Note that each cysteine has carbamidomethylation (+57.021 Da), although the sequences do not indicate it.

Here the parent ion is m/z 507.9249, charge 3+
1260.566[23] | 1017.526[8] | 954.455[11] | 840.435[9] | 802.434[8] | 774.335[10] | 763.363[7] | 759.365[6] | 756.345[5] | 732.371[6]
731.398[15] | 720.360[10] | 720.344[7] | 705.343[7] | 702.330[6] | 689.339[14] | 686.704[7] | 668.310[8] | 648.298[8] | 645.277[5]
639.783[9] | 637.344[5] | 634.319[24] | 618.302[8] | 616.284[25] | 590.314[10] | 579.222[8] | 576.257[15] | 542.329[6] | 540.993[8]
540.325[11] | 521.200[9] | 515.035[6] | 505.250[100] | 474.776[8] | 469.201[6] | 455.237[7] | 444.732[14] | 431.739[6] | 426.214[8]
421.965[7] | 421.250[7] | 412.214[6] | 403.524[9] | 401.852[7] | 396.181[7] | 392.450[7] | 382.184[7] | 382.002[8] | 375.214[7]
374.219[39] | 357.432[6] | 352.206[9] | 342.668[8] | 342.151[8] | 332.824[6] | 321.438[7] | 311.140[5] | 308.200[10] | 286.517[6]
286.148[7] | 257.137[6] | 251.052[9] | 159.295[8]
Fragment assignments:
374.219  y3 +AQR
505.250  y4 +M
720.344  y6 +SQ
954.455  y8 +YA
648.298  y11++ +GHF
421.250  b4
731.398  b6 +FY
802.434  b7 +A
1017.526  b9 +SQ
286.148  y2-NH3
616.284  y5-NH3
702.330  y6-H2O
639.783  y11-NH3++
Peptide call: IIGHFYASQMAQR
Probability correct: 99%
PTMs: none
Chemical formula: C68H104N20O18S
Theoretical neutral mass: 1520.7558 Da
Error: -1.9 ppm
Matched intensity: 37%
Cleavages seen: 7 of 12
Organism: Homo sapiens
Precursor neutral mass: 1520.753 Da
Order taken from the database: G3-H4, S8-Q9, A11-R13

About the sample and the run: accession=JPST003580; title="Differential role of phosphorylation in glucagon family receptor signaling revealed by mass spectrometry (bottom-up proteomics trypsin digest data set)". The sample under study is from Homo sapiens. Experimental condition: strain: FreeStyle 293-F; material: cells; treatment: biotinylated GCGR antagonist; dose: 1 µM; time: 10 min. Cleaved with trypsin.